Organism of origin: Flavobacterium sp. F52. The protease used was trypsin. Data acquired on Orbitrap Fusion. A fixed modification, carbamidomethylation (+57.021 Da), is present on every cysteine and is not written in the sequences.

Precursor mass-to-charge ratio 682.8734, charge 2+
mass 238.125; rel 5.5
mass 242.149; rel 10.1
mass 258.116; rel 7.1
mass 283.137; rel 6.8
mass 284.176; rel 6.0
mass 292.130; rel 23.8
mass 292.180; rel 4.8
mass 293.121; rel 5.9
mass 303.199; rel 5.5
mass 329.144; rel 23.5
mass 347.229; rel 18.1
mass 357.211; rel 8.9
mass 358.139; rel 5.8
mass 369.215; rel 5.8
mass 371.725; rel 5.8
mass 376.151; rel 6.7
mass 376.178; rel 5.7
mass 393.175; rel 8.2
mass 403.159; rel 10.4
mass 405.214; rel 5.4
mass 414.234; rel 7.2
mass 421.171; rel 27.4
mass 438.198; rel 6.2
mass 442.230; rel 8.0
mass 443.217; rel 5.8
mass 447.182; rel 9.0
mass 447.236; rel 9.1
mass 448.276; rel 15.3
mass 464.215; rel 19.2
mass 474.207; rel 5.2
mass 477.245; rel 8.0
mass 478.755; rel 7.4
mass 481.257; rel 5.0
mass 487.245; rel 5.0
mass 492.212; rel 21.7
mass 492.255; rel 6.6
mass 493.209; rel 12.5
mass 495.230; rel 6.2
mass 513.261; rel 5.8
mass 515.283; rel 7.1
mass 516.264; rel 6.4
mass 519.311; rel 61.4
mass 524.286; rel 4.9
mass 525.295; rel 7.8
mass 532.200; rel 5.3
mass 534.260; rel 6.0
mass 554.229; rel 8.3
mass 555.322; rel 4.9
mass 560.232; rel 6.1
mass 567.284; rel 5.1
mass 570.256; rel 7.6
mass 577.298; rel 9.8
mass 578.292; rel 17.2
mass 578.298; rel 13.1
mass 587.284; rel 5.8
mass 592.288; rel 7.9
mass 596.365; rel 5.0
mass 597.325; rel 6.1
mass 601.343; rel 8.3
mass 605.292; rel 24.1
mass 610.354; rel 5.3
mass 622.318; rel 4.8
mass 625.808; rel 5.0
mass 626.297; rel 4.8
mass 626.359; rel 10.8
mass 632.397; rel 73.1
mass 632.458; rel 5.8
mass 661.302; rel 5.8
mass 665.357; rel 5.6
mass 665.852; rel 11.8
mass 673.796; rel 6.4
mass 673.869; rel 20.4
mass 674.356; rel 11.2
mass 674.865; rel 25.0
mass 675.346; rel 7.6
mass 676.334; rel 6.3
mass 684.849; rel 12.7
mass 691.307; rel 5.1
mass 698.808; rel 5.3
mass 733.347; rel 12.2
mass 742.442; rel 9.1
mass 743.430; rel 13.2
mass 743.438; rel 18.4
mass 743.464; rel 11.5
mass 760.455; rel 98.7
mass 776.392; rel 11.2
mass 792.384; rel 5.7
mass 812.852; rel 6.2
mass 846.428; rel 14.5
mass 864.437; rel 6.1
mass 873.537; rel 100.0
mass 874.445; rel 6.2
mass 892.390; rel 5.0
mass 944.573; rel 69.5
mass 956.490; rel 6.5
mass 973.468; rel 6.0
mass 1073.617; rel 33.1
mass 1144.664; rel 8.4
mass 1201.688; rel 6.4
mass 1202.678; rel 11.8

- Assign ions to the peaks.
  347.229 = y3 +TVK | 448.276 = y4 +T | 519.311 = y5 +A | 632.397 = y6 +I | 760.455 = y7 +Q | 873.537 = y8 +L | 944.573 = y9 +A | 1073.617 = y10 +E | 1144.664 = y11 +A | 1201.688 = y12 +G | 601.343 = y12++ | 292.130 = b3 +YGA | 421.171 = b4 +E | 492.212 = b5 +A | 605.292 = b6 +L | 733.347 = b7 +Q | 846.428 = b8 +I | 742.442 = y7-H2O | 743.430 = y7-NH3 | 371.725 = y7-H2O++ | 403.159 = b4-H2O | 474.207 = b5-H2O | 587.284 = b6-H2O | 393.175 = a4 | 464.215 = a5 | 577.298 = a6 | 673.869 = precursor-H2O++ | 674.356 = precursor-NH3++ | 242.149 = internal LQ | 329.144 = internal GAEA | 414.234 = internal QIAT | 442.230 = internal EALQ

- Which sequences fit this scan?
  YGAEALQIATTVK [99%]